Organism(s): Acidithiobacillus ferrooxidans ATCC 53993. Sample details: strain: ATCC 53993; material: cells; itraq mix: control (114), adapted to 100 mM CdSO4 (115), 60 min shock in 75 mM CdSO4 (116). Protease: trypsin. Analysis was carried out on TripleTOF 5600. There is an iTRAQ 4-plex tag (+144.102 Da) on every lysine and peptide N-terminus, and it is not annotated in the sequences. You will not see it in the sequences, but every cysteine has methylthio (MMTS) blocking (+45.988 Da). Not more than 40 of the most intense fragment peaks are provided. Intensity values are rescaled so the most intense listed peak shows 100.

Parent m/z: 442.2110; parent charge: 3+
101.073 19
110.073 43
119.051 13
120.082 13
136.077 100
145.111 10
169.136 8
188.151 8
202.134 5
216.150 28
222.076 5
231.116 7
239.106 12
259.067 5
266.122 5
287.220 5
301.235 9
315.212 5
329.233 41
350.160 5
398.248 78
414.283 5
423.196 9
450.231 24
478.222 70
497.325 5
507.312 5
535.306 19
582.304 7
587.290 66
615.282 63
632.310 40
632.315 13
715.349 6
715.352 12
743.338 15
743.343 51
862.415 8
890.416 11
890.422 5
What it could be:
- ALCHQFPVYG - 99%
Matched intensity: 68%
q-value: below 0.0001
Neutral mass: 1323.611 Da
Residues whose order the peaks leave open: P7-V8, Y9-G10
Ion assignments:
101.073 19 Imm-Q
110.073 43 Imm-H
119.051 13 ?
120.082 13 Imm-F
136.077 100 Imm-Y
145.111 10 whole tag
169.136 8 ?
188.151 8 a1
202.134 5 ?
216.150 28 b1
222.076 5 ?
231.116 7 ?
239.106 12 y2
259.067 5 ?
266.122 5 ?
287.220 5 ?
301.235 9 a2
315.212 5 ?
329.233 41 b2
350.160 5 ?
398.248 78 ?
414.283 5 ?
423.196 9 ?
450.231 24 a3
478.222 70 b3
497.325 5 ?
507.312 5 ?
535.306 19 ?
582.304 7 y5
587.290 66 a4
615.282 63 b4
632.310 40 ?
632.315 13 ?
715.349 6 ?
715.352 12 a5
743.338 15 ?
743.343 51 b5
862.415 8 ?
890.416 11 b6
890.422 5 ?